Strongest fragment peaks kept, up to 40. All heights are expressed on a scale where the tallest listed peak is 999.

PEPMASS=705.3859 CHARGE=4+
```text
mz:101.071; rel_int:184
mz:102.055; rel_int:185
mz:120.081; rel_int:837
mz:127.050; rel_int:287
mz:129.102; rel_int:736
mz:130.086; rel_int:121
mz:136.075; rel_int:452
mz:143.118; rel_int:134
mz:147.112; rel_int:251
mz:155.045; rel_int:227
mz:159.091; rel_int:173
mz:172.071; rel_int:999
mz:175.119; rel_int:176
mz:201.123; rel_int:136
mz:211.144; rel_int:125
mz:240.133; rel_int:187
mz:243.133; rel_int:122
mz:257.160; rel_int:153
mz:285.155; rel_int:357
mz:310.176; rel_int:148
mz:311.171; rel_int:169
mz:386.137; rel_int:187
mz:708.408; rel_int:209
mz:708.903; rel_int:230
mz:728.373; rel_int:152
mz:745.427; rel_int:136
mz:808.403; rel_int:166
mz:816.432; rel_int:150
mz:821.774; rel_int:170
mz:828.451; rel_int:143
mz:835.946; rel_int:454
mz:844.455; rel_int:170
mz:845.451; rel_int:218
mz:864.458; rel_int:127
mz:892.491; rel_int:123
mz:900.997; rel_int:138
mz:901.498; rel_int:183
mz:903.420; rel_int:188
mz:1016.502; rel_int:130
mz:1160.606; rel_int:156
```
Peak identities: 147.112 (y1 +K), 310.176 (y2 +Y), 828.451 (y6), 1160.606 (y9 +NFA), 835.946 (y14^2+), 821.774 (y20^3+), 845.451 (y21^3+ +A), 172.071 (b2 +GN), 285.155 (b3 +L), 129.102 (y1-H2O), 130.086 (y1-NH3), 155.045 (b2-NH3), 257.160 (a3), 101.071 (immonium Q), 120.081 (immonium F), 136.075 (immonium Y)
Hits:
* GNLANVIRYFPTQALNFAFKDKYK	fairly high

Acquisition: The sample was taken from Homo sapiens. Proteolysis: trypsin. The fragments were produced by HCD.